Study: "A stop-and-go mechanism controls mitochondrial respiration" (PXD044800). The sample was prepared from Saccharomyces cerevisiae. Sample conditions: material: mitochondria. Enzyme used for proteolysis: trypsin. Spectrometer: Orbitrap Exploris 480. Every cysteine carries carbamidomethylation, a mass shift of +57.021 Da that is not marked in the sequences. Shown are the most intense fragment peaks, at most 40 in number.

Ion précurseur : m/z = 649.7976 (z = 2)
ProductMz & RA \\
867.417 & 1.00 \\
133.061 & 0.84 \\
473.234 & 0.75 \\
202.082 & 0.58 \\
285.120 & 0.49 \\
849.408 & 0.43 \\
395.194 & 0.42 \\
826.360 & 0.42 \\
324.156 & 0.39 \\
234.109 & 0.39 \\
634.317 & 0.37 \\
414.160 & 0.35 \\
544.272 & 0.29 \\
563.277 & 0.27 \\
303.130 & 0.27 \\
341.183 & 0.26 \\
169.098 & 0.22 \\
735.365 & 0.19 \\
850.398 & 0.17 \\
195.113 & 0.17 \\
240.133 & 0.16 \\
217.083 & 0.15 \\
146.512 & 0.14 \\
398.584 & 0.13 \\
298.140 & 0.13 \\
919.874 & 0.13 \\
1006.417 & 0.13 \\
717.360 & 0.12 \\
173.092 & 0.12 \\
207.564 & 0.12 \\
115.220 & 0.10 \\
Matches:
* SNTEPPEAPAATN | 99%
Modifications: none; Mass error: +1.6 ppm; Bonds covered: 7 of 12; Stretches of unproven order: S1-N2, P5-E7, P9-A11
Interpreted peaks: y_1 = 133.06, int. AP = 169.10, int. AT = 173.09, int. PP = 195.11, b_2 = 202.08, y_2-NH3 = 217.08, y_2 = 234.11, int. APA = 240.13, b_3-H2O = 285.12, int. PEA = 298.14, b_3 = 303.13, int. EPP = 324.16, int. PAAT = 341.18, int. PPEA = 395.19, b_4-H2O = 414.16, y_5 = 473.23, y_6 = 544.27, b_8 = 826.36, y_9-H2O = 849.41, y_9-NH3 = 850.40, y_9 = 867.42